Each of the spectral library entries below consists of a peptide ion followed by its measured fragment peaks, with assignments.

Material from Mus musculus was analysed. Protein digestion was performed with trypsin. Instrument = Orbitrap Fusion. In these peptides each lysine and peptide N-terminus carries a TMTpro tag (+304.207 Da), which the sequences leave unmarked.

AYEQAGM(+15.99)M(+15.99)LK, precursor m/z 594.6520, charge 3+
120.081 | 230; 124.040 | 80; 136.076 | 252 imm. Y; 149.144 | 62; 149.154 | 61; 149.158 | 70; 149.163 | 70; 149.168 | 125
149.173 | 89; 149.177 | 171; 149.188 | 288; 149.193 | 93; 149.197 | 125; 149.202 | 101; 149.207 | 69; 149.211 | 62
183.113 | 145; 205.065 | 62 GM(+15.99) internal; 230.171 | 103; 233.181 | 73; 235.108 | 180; 240.098 | 70; 265.086 | 68; 265.119 | 80 YE-CO internal
274.691 | 121; 293.114 | 117 YE internal; 298.141 | 63; 305.215 | 267 tag ion; 314.686 | 96; 324.226 | 74; 334.683 | 170; 348.258 | 64 a1+
352.101 | 61 GM(+15.99)M(+15.99) internal; 376.253 | 469 b1+; 380.113 | 383; 388.289 | 190; 394.253 | 61; 398.713 | 266; 434.232 | 154; 450.318 | 62
451.321 | 999 y1+; 483.120 | 106; 499.188 | 172; 511.322 | 70 a2+; 523.848 | 57; 538.314 | 54; 539.317 | 564 b2+; 547.373 | 94
548.375 | 968; 564.406 | 350 y2+; 614.386 | 63; 640.365 | 109 a3+; 647.443 | 157 y3-CH4SO+; 662.420 | 55; 668.360 | 506 b3+; 685.385 | 118
711.442 | 61 y3+; 768.421 | 61 a4+; 778.407 | 60 b4-H2O+; 787.500 | 74; 796.419 | 375 b4+; 867.456 | 94 b5+; 907.450 | 76 b6-NH3+; 924.478 | 185 b6+
Match probability: 0.99

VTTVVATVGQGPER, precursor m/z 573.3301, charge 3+
116.192 | 35; 117.422 | 37; 117.439 | 35; 139.667 | 43; 140.961 | 36; 145.069 | 40; 155.081 | 68 GP internal; 156.573 | 44
160.879 | 44; 173.129 | 157; 173.742 | 39; 175.119 | 268 y1+; 178.371 | 40; 181.535 | 45; 200.308 | 47; 226.156 | 51
227.103 | 51 PE internal; 239.956 | 51; 254.151 | 78; 256.266 | 48; 285.683 | 104; 293.669 | 56; 305.215 | 63 tag ion; 348.221 | 109
376.289 | 66 a1+; 376.565 | 47; 384.189 | 154 y3-NH3+; 401.216 | 70 y3+; 402.763 | 94; 404.284 | 290 b1+; 413.268 | 44; 441.211 | 113 y4-NH3+
451.341 | 59; 458.237 | 230 y4+; 487.320 | 59 b2-H2O+; 505.332 | 157 b2+; 544.343 | 60; 562.353 | 105; 586.296 | 122 y5+; 588.370 | 494 b3-H2O+
606.380 | 713 b3+; 626.292 | 126 y6-NH3+; 643.318 | 893 y6+; 677.453 | 96 a4+; 687.439 | 246 b4-H2O+; 705.449 | 999 b4+; 742.386 | 301 y7+; 804.168 | 53
804.518 | 171 b5+; 817.003 | 47; 819.374 | 55; 843.434 | 368 y8+; 875.557 | 81 b6+; 896.460 | 130 y9-H2O+; 914.472 | 372 y9+; 958.593 | 89 b7-H2O+
995.529 | 68 y10-H2O+; 1013.541 | 130 y10+; 1091.389 | 55; 1110.503 | 66; 1323.084 | 58
Match probability: 0.99

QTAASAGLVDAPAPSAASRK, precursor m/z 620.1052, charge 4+
141.103 | 159 AP-CO internal; 143.118 | 202; 149.171 | 112; 149.175 | 113; 149.186 | 359; 149.191 | 165; 149.195 | 111; 149.200 | 142
159.077 | 148 AS internal; 169.098 | 149 AP internal; 181.544 | 249; 212.104 | 143; 215.103 | 139 VD internal; 216.099 | 143 SAG internal; 258.659 | 236; 294.178 | 269
303.184 | 251; 305.216 | 131 tag ion; 338.702 | 195; 364.208 | 153; 373.213 | 328; 382.219 | 200; 408.732 | 254; 433.275 | 451 b1+
446.248 | 240; 451.322 | 111 y1+; 510.812 | 468 y7++; 516.312 | 200 b2-H2O+; 534.323 | 547 b2+; 587.350 | 134 b3-H2O+; 594.857 | 755 y9++; 595.359 | 979 y9++ M+1
605.360 | 747 b3+; 630.376 | 379 y10++; 630.877 | 647; 676.398 | 670 b4+; 687.889 | 269 y11++; 688.391 | 429 y11++ M+1; 688.892 | 567 y11++ M+2; 737.926 | 270
738.426 | 281; 745.420 | 380 b5-H2O+; 763.430 | 325 b5+; 823.479 | 113; 834.468 | 166 b6+; 891.489 | 923 b7+; 892.492 | 999 b7+ M+1; 1005.580 | 139
1020.617 | 228 y7+; 1021.618 | 267 y7+ M+1; 1028.571 | 115; 1029.573 | 151; 1031.580 | 205; 1033.587 | 199; 1034.589 | 249; 1101.613 | 137
1102.617 | 156; 1104.623 | 166; 1105.624 | 180; 1215.636 | 119; 1216.639 | 147; 1217.649 | 150; 1218.650 | 159; 1221.657 | 163
Match probability: 0.99

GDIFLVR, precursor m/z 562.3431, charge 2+
112.087 | 23 imm. R-NH3; 116.071 | 45; 120.081 | 188 imm. F; 142.098 | 69; 158.093 | 98 y1-NH3+; 175.119 | 786 y1+; 181.545 | 27; 185.165 | 61 LV-CO internal
213.160 | 48 LV internal; 230.171 | 60; 233.165 | 68 IF-CO internal; 233.181 | 24; 257.161 | 166 y2-NH3+; 261.160 | 144 IF internal; 274.188 | 94 y2+; 300.117 | 26
316.128 | 28; 317.126 | 23; 318.128 | 34; 323.145 | 24; 347.127 | 28; 348.134 | 30; 352.143 | 24; 362.237 | 23 b1+
370.246 | 103 y3-NH3+; 374.245 | 67 IFL internal; 376.188 | 27 DIF internal; 387.272 | 67 y3+; 429.213 | 24; 477.264 | 370 b2+; 517.314 | 59 y4-NH3+; 534.341 | 94 y4+
552.294 | 21; 555.303 | 27; 583.298 | 22; 590.348 | 374 b3+; 630.400 | 26 y5-NH3+; 647.425 | 999 y5+; 657.410 | 30; 663.369 | 24
693.373 | 22; 709.421 | 94 a4+; 737.416 | 484 b4+; 744.444 | 22 y6-H2O+; 745.425 | 36 y6-NH3+; 762.450 | 58 y6+; 819.473 | 21; 822.507 | 32 a5+
850.500 | 162 b5+; 876.495 | 36; 892.513 | 30; 894.518 | 62; 945.518 | 128; 948.528 | 70; 949.531 | 73; 950.536 | 93
951.537 | 101; 962.544 | 376; 963.543 | 486; 966.555 | 449; 968.561 | 422; 969.561 | 445; 992.545 | 27; 993.545 | 39
Match probability: 0.99

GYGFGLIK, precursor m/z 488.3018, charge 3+
110.016 | 36; 120.078 | 56; 120.081 | 570 imm. F; 124.202 | 43; 143.118 | 56; 148.917 | 47; 148.922 | 46; 151.855 | 50
177.753 | 50; 199.181 | 58; 230.171 | 90; 233.182 | 85; 252.746 | 68; 307.795 | 53; 331.044 | 53; 362.237 | 150 b1+
451.322 | 999 y1+; 497.306 | 69 a2+; 525.301 | 218 b2+; 564.406 | 424 y2+; 582.323 | 675 b3+; 686.750 | 63; 689.334 | 72; 701.397 | 109 a4+
729.392 | 293 b4+; 733.246 | 72; 786.413 | 992 b5+; 899.497 | 69 b6+; 1264.197 | 68
Match probability: 0.99